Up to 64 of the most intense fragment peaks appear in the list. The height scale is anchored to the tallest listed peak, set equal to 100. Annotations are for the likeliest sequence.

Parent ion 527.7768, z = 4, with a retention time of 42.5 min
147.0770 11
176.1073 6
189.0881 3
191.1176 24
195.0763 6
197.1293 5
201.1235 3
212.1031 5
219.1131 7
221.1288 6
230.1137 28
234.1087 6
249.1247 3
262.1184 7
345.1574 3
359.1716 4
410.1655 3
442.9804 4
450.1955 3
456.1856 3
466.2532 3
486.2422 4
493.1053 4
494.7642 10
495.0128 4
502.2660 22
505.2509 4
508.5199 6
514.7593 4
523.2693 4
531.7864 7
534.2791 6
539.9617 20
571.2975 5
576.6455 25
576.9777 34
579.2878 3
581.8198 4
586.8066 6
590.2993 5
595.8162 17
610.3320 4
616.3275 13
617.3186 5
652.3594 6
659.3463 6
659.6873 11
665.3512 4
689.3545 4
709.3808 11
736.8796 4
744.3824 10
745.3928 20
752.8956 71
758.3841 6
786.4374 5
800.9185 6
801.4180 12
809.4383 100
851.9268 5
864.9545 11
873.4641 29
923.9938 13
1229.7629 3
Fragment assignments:
mz,ion
531.79,y(8)^2+
595.82,y(9)^2+
652.36,y(10)^2+
709.38,y(11)^2+
752.90,y(12)^2+
502.27,y(12)^3+
809.44,y(13)^2+
539.96,y(13)^3+
873.46,y(14)^2+
923.99,y(15)^2+
616.33,y(15)^3+
665.35,y(16)^3+
262.12,b(2)
586.81,y(9)-H2O^2+
744.38,y(12)-NH3^2+
800.92,y(13)-NH3^2+
864.95,y(14)-NH3^2+
345.16,b(3)-H2O
523.27,prec-H2O^4+
201.12,internal LS
212.10,internal TQ-H2O
221.13,internal FT-CO
230.11,internal TQ
249.12,internal FT
Best match: [Carbamyl]-AFTQLSNLQSHRRQHNK - almost certain
Chemical formula: C88H142N34O27 | Mass error: -0.1 ppm | Matched intensity: 58% | Backbone bonds with an ion: 9 of 16 | Taxon: Homo sapiens | Observed mass: 2107.078 Da

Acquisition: Species: Homo sapiens. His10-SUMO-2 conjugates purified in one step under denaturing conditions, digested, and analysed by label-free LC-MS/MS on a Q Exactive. Recorded for this sample: strain: U2OS; extract: His10-SUMO-2 conjugate purification (denaturing). The sample was digested using trypsin. The method of fragmentation was HCD.